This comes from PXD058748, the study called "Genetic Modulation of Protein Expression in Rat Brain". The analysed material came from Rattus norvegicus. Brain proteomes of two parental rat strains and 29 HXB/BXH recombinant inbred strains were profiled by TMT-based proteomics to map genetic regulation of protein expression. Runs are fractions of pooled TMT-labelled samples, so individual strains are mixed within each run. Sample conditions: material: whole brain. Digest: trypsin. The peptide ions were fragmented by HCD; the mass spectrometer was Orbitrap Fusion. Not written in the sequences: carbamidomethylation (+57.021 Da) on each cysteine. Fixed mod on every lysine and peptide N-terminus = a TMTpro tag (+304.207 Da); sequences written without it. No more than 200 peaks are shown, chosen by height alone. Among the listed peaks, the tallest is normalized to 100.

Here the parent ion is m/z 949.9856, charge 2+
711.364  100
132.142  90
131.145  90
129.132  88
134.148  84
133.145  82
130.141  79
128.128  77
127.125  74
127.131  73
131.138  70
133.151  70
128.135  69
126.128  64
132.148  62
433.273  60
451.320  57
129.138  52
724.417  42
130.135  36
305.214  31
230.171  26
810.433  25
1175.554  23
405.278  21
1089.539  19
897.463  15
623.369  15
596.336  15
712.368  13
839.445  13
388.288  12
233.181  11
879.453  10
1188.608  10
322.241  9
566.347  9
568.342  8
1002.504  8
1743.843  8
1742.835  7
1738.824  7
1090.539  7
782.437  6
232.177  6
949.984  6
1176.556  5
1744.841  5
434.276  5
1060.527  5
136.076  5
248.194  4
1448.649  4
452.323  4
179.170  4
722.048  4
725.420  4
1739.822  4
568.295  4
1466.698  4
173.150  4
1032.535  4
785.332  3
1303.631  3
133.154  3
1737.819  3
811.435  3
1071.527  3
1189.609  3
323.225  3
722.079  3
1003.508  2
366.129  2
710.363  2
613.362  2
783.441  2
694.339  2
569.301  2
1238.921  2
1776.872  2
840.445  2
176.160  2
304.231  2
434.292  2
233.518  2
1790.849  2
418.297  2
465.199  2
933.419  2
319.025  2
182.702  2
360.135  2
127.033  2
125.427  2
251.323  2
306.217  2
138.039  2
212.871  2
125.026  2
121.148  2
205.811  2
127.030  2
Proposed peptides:
1. QYDVSYDTGDK, probability 0.99
Molecular formula: C71[13C]14H129N15[15N]4O29
Calculated mass: 1897.9555 Da
Precursor mass error: +0.6 ppm
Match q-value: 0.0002
Source protein: Glutamate decarboxylase 1 (Gad1, P18088)
Position in protein: 440-450
Organism: Rattus norvegicus
Precursor neutral mass: 1897.957 Da
Annotation: tag reporter (126.128), tag reporter (127.125), tag reporter (127.131), tag reporter (128.128), tag reporter (128.135), tag reporter (129.132), tag reporter (129.138), tag reporter (130.135), tag reporter (130.141), tag reporter (131.138), tag reporter (131.145), tag reporter (132.142), tag reporter (132.148), tag reporter (133.145), tag reporter (133.151), tag reporter (133.154), tag reporter (134.148), immonium Y (136.076), tag ion (305.214), tag ion isotope (306.217), SYD internal (366.129), a1 (405.278), b1 (433.273), b1 isotope (434.276), y1-NH3 (434.292), y1 (451.320), y1 isotope (452.323), YDVS internal (465.199), y2 (566.347), a2 (568.342), b2 (596.336), y3 (623.369), b3-NH3 (694.339), b3 (711.364), b3 isotope (712.368), y4 (724.417), y4 isotope (725.420), a4 (782.437), a4 isotope (783.441), b4 (810.433), b4 isotope (811.435), y5 (839.445), y5 isotope (840.445), b5-H2O (879.453), b5 (897.463), precursor++ (949.984), y6 (1002.504), y6 isotope (1003.508), a6 (1032.535), b6 (1060.527), y7-H2O (1071.527), y7 (1089.539), y7 isotope (1090.539), b7 (1175.554), b7 isotope (1176.556), y8 (1188.608), y8 isotope (1189.609), y9 (1303.631), b10 (1448.649), y10 (1466.698)